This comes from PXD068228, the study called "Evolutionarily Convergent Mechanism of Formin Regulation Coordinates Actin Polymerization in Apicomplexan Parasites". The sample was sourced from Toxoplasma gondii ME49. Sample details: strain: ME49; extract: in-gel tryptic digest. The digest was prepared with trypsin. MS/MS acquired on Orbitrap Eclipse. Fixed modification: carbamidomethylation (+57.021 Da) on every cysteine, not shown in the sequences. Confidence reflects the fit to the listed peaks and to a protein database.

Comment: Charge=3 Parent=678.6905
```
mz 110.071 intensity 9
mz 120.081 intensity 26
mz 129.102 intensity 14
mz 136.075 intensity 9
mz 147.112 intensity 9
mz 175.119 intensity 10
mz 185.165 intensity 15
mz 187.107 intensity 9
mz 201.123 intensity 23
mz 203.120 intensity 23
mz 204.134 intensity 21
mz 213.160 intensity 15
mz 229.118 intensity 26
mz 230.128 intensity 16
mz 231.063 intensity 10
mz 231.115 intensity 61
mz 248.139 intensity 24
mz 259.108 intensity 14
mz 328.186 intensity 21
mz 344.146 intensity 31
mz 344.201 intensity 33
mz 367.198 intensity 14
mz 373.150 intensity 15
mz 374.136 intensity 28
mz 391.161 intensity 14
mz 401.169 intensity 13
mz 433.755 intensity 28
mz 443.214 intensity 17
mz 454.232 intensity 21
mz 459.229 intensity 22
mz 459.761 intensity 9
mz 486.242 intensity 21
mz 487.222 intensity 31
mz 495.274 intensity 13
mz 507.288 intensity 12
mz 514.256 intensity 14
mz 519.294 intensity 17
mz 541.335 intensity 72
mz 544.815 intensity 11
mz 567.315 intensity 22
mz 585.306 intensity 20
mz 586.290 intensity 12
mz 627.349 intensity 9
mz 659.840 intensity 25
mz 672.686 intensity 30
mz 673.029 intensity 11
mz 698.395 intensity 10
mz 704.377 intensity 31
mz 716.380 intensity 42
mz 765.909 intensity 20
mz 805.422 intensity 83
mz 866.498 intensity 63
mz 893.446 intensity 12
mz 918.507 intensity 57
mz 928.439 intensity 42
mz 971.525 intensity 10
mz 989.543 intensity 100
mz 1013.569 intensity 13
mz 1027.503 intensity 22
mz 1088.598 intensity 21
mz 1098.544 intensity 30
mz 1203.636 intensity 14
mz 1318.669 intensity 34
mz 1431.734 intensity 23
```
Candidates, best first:
- QFDLVLDDVAITHLSYGK | 0.99
Mods: none
Chemical formula: C93H144N22O29
Bond coverage: 15 of 17
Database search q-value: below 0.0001
Protein match: Prohibitin (TGME49_243950, A0A125YRG3)
Protein's organism: Toxoplasma gondii
Precursor neutral mass: 2033.050 Da
Stretches of unproven order: Q1-D3
Fragment ions:
```
mz 110.071 intensity 9 = H immonium
mz 120.081 intensity 26 = F immonium
mz 129.102 intensity 14 = y1-H2O
mz 136.075 intensity 9 = Y immonium
mz 147.112 intensity 9 = y1
mz 175.119 intensity 10 = ?
mz 185.165 intensity 15 = internal-LV-CO
mz 187.107 intensity 9 = y2-NH3
mz 201.123 intensity 23 = internal-LS
mz 203.120 intensity 23 = ?
mz 204.134 intensity 21 = y2
mz 213.160 intensity 15 = internal-LV
mz 229.118 intensity 26 = internal-DL
mz 230.128 intensity 16 = ?
mz 231.063 intensity 10 = internal-DD
mz 231.115 intensity 61 = ?
mz 248.139 intensity 24 = a2
mz 259.108 intensity 14 = b2-NH3
mz 328.186 intensity 21 = internal-DLV
mz 344.146 intensity 31 = internal-LDD
mz 344.201 intensity 33 = ?
mz 367.198 intensity 14 = y3
mz 373.150 intensity 15 = b3-H2O
mz 374.136 intensity 28 = b3-NH3
mz 391.161 intensity 14 = b3
mz 401.169 intensity 13 = internal-DDVA
mz 433.755 intensity 28 = ?
mz 443.214 intensity 17 = internal-VLDD
mz 454.232 intensity 21 = y4
mz 459.229 intensity 22 = ?
mz 459.761 intensity 9 = y8++
mz 486.242 intensity 21 = b4-H2O
mz 487.222 intensity 31 = b4-NH3
mz 495.274 intensity 13 = y9++
mz 507.288 intensity 12 = ?
mz 514.256 intensity 14 = ?
mz 519.294 intensity 17 = ?
mz 541.335 intensity 72 = ?
mz 544.815 intensity 11 = y10++
mz 567.315 intensity 22 = y5
mz 585.306 intensity 20 = b5-H2O
mz 586.290 intensity 12 = b5-NH3
mz 627.349 intensity 9 = ?
mz 659.840 intensity 25 = y12++
mz 672.686 intensity 30 = precursor-H2O+++
mz 673.029 intensity 11 = ?
mz 698.395 intensity 10 = b6-H2O
mz 704.377 intensity 31 = y6
mz 716.380 intensity 42 = y13++
mz 765.909 intensity 20 = y14++
mz 805.422 intensity 83 = y7
mz 866.498 intensity 63 = ?
mz 893.446 intensity 12 = ?
mz 918.507 intensity 57 = y8
mz 928.439 intensity 42 = b8-H2O
mz 971.525 intensity 10 = y9-H2O
mz 989.543 intensity 100 = y9
mz 1013.569 intensity 13 = ?
mz 1027.503 intensity 22 = b9-H2O
mz 1088.598 intensity 21 = y10
mz 1098.544 intensity 30 = b10-H2O
mz 1203.636 intensity 14 = y11
mz 1318.669 intensity 34 = y12
mz 1431.734 intensity 23 = y13
```